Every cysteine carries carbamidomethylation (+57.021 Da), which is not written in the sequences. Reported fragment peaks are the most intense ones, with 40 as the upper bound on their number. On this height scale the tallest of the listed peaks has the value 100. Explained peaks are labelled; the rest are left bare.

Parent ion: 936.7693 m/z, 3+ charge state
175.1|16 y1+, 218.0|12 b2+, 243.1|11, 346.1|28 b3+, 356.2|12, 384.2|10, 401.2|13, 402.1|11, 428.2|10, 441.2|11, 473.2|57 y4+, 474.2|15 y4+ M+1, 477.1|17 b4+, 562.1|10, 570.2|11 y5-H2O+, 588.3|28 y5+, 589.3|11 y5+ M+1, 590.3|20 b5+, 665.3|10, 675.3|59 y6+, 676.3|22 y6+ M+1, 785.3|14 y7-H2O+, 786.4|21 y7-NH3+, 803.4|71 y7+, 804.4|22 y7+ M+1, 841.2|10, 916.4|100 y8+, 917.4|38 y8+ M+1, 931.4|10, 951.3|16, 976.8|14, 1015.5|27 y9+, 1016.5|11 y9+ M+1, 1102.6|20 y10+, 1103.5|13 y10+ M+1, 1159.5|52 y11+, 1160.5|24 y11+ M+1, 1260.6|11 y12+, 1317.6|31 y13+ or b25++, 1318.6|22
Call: GCQMLEDDPIFNAGTGSVLQSDGQIR
How sure: almost certain, 99%
Modifications: only the fixed ones | Formula: C116H186N34O43S2 | Bond coverage: 14 of 25 | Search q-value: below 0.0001 | Protein: Asparaginase (Tery_0258, Q119T2) | Location: 52-77 | Protein's organism: Trichodesmium erythraeum | Measured neutral mass: 2807.286 Da | Order taken from the database: G1-C2, E6-G14, G23-I25

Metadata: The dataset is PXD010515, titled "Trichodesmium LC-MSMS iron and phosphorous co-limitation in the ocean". The sample originates from Trichodesmium erythraeum IMS101. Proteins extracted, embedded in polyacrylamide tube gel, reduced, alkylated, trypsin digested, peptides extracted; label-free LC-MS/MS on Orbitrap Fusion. The sample: strain: IMS101. Digestion: trypsin. Spectra from Orbitrap Fusion. Fragment m/z values are accurate only to about 0.5.